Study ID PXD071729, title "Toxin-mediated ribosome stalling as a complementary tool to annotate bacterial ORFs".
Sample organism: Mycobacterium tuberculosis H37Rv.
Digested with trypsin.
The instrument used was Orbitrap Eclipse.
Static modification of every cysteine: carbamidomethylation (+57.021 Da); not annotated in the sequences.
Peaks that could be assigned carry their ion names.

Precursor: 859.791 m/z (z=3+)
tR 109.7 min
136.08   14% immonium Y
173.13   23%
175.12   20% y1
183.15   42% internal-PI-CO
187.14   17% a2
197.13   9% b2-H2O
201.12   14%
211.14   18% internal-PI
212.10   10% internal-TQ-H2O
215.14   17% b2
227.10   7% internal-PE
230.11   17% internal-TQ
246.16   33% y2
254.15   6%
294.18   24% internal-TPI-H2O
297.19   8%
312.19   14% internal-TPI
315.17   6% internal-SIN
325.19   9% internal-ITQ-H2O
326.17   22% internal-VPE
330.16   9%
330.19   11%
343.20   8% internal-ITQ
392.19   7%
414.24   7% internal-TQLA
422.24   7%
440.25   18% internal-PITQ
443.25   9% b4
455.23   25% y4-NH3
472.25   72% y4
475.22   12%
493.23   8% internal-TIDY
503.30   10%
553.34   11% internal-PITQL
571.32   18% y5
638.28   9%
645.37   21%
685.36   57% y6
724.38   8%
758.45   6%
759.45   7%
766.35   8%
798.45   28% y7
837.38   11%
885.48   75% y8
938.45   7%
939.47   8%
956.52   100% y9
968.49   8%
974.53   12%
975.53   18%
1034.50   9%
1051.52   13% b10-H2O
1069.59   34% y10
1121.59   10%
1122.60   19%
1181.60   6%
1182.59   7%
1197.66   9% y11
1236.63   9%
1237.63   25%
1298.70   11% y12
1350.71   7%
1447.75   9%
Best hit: ITIDYYGAATPITQLASINVPEAR
Match probability: 99%
PTMs: none; Calculated monoisotopic mass: 2576.3486 Da; Backbone bonds with an ion: 13 of 23; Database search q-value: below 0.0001; Source protein: Ribosome-recycling factor (frr, P9WGY1); Protein positions: 40-63; Order not shown by the fragments: I1-T2, I3-D4, Y5-I12, P21-E22
Further peaks fit a co-eluting peptide: SLAPLDFDTIAASIQR (2+, m/z 859.46): b2 201.12, y4 503.30, y6 645.37, y7 758.45, y9 974.53, y10 1121.59, y11 1236.63